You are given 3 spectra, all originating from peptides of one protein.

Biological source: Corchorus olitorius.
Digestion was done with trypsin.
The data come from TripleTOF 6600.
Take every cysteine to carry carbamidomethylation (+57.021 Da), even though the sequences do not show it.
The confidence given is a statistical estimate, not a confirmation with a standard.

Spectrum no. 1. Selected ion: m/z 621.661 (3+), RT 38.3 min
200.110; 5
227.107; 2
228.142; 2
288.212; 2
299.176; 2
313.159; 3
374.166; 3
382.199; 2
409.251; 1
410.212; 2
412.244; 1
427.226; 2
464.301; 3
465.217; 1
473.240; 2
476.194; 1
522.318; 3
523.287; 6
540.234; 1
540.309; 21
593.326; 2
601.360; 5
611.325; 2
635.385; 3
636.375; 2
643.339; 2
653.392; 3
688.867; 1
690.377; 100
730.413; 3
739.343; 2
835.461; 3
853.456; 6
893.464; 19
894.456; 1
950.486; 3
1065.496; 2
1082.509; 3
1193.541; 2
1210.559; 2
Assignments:
- y5, 593.33
- y6, 690.38
- y9, 1082.51
- y10, 1210.56
- b4, 427.23
- b5, 540.31
- b6, 653.39
- y10-17, 1193.54
- b5-17, 523.29
- b6-18, 635.39
- int PEF, 374.17
- int PEFV, 473.24
Possible sequences:
1. QALNLLQDNYPEFVAK (99%)

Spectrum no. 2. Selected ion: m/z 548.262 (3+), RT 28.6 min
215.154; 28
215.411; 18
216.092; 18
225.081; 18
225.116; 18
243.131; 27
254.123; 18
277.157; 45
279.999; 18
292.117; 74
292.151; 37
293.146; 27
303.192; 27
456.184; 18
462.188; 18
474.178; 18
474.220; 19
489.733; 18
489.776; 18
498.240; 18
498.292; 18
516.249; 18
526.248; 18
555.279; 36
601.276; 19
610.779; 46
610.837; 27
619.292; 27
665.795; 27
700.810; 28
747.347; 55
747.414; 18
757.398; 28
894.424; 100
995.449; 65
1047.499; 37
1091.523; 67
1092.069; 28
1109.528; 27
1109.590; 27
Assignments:
- y6, 747.35
- y7, 894.42
- y8, 995.45
- y8^2, 498.24
- y9, 1109.53
- y9^2, 555.28
- y10^2, 619.29
- y11^2, 700.81
- b2, 243.13
- y8-17^2, 489.73
- y9-18, 1091.52
- y10-17^2, 610.78
- b2-18, 225.12
- b4-18, 516.25
- int NT, 216.09
- int LY, 277.16
Possible sequences:
1. ELYQNTFADEEKR (99%)

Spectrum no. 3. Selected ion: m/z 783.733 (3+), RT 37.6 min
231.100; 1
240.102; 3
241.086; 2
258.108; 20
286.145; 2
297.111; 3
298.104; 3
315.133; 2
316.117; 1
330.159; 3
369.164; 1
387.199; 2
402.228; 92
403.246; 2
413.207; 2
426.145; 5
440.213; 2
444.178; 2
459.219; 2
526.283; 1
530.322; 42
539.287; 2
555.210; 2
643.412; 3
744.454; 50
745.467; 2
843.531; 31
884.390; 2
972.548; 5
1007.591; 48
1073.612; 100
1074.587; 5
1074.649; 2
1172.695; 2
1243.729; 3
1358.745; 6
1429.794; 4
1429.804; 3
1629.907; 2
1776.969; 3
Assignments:
- y4, 402.23
- y5, 530.32
- y6, 643.41
- y7, 744.45
- y8, 843.53
- y9, 972.55
- y10, 1073.61
- y11, 1172.70
- y12, 1243.73
- y13, 1358.75
- y14, 1429.79
- y16, 1629.91
- y17, 1776.97
- b3, 316.12
- b4, 444.18
- b3-18, 298.10
- b4-18, 426.15
- b5-18, 555.21
- int TE, 231.10
- int EQ, 258.11
- int GEQ, 315.13
- int VTE, 330.16
- y7+i, 745.47
Possible sequences:
1. EGEQEFTVADAVTEVTIKPASK (99%)

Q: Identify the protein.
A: Cellular retinaldehyde binding/alpha-tocopherol transport (COLO4_24657, A0A1R3I8B9).

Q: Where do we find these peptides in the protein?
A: ELYQNTFADEEKR (372-384), QALNLLQDNYPEFVAK (435-450), EGEQEFTVADAVTEVTIKPASK (510-531).

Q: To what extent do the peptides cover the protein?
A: Coverage = 51/624 residues = 8%.